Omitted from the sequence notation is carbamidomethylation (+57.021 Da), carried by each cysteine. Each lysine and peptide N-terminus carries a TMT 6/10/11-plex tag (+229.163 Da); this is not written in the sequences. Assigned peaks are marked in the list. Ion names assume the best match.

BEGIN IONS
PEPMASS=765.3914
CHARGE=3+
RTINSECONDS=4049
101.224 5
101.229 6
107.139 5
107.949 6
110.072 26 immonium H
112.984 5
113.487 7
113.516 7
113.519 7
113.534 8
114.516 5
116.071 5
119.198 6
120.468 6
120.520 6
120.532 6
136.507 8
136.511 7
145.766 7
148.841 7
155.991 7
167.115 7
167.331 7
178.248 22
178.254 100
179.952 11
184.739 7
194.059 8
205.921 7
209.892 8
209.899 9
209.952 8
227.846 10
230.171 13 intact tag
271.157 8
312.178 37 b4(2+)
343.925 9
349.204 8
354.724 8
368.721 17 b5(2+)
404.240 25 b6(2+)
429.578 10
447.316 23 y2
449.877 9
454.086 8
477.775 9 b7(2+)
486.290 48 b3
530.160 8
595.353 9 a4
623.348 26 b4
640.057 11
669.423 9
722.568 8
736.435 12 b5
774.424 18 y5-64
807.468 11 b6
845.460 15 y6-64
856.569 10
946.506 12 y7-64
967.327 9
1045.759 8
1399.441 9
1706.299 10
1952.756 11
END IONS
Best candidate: GAQHLAFNSETAM[+15.9949]EDAK (moderate)

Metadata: Material from Desulfitobacterium hafniense DCB-2 was analysed. The sample: strain: DCB-2; material: cells; extract: OFF-Gel peptide fraction; fraction: 03. Cleavage enzyme: trypsin. MS2 spectra: HCD, acquired on Orbitrap Fusion Lumos.